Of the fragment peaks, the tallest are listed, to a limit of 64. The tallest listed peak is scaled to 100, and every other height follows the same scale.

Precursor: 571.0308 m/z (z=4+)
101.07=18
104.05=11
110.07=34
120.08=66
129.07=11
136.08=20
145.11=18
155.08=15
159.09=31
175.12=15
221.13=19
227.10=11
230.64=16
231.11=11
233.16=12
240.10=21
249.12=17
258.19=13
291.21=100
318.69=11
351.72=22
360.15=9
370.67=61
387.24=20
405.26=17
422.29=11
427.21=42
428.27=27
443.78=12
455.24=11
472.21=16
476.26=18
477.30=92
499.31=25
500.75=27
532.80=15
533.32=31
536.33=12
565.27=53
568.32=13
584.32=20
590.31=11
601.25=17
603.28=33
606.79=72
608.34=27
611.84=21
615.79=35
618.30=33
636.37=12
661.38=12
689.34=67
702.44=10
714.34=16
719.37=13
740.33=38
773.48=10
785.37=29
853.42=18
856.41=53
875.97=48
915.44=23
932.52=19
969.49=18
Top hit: (+144.10)-EEAEHLFETLSDQMWK(+144.10)
Probability: 99%
Molecular formula: C96[13C]6H153N23[15N]2O32S | Theoretical neutral mass: 2280.0976 Da | Precursor mass error: -1.5 ppm | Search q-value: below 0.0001 | Observed mass: 2280.094 Da | Order not fixed by the main ion series: E1-E4, L10-Q13
Peak assignments:
101.07=18 = imm. Q
104.05=11 = imm. M
110.07=34 = imm. H
120.08=66 = imm. F
129.07=11 = ?
136.08=20 = ?
145.11=18 = whole tag
155.08=15 = ?
159.09=31 = imm. W
175.12=15 = ?
221.13=19 = ?
227.10=11 = ?
230.64=16 = y2-NH3²⁺
231.11=11 = ?
233.16=12 = ?
240.10=21 = ?
249.12=17 = ?
258.19=13 = ?
291.21=100 = y1
318.69=11 = ?
351.72=22 = ?
360.15=9 = ?
370.67=61 = b5²⁺
387.24=20 = ?
405.26=17 = ?
422.29=11 = ?
427.21=42 = b6²⁺
428.27=27 = ?
443.78=12 = ?
455.24=11 = ?
472.21=16 = ?
476.26=18 = ?
477.30=92 = y2
499.31=25 = ?
500.75=27 = b7²⁺
532.80=15 = ?
533.32=31 = ?
536.33=12 = ?
565.27=53 = b8²⁺
568.32=13 = ?
584.32=20 = ?
590.31=11 = ?
601.25=17 = ?
603.28=33 = b4
606.79=72 = b9-H2O²⁺
608.34=27 = y3
611.84=21 = ?
615.79=35 = b9²⁺
618.30=33 = ?
636.37=12 = ?
661.38=12 = ?
689.34=67 = ?
702.44=10 = ?
714.34=16 = ?
719.37=13 = y4-NH3
740.33=38 = b5
773.48=10 = ?
785.37=29 = ?
853.42=18 = b6
856.41=53 = ?
875.97=48 = ?
915.44=23 = ?
932.52=19 = ?
969.49=18 = ?

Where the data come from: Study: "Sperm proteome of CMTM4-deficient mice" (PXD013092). The sample is from Mus musculus. The sample: material: sperm; itraq mix: Cmtm4 knockout and wild type. The proteins had been digested by trypsin. Mass spectrometer used: Q Exactive.